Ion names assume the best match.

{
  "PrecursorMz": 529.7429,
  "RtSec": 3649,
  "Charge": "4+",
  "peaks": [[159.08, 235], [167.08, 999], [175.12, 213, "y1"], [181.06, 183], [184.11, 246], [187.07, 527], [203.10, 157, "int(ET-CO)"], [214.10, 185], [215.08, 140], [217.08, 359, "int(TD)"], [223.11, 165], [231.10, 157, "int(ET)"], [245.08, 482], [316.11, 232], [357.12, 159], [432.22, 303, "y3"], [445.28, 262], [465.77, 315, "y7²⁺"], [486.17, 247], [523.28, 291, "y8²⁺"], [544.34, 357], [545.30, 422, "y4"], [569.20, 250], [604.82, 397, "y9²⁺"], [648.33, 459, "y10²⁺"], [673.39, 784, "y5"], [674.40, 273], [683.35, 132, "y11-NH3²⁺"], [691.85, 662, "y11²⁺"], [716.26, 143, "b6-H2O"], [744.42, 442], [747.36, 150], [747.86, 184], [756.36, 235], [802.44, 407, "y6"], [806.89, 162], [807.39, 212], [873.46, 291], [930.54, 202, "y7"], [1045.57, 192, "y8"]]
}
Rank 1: QMEETDSSYDKEKLQER
Confidence: near certain, 99%
Elemental formula: C86H138N24O36S
Monoisotopic mass: 2114.9426 Da
Mass error: -0.1 ppm
Intensity explained: 46%
Bond coverage: 10 of 16
Residues whose order the peaks leave open: Q1-D6, Q15-E16

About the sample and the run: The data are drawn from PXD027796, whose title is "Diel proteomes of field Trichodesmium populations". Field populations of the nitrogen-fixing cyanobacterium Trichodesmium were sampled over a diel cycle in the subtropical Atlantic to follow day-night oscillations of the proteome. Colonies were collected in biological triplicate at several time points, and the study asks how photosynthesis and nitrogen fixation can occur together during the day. Recorded for this sample: organism: Trichodesmium; material: colonies of mixed morphology; setting: open ocean surface, subtropical Atlantic; extract: SDS protein extract, tryptic digest. The peptides result from digestion with trypsin. Run on Q Exactive HF.